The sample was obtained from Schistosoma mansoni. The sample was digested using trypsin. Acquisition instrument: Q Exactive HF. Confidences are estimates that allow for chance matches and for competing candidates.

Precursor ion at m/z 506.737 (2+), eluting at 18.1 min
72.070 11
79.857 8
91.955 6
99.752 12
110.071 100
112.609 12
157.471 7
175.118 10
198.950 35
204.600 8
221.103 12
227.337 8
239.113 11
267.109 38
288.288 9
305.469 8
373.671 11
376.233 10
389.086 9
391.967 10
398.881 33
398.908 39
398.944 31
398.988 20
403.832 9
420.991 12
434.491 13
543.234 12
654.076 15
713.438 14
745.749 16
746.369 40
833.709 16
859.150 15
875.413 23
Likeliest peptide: HELEEAER
Confidence in the match: 0.90
Not ruled out: none found
Formula: C41H65N13O17 | Calculated mass: 1011.4621 Da | Matched intensity: 35% | Cleavages seen: 3 of 7 | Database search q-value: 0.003 | Neutral mass: 1011.459 Da
Marked peaks:
mz,ion
110.071,imm(H)
175.118,y1
239.113,a2
267.109,b2
746.369,y6
875.413,y7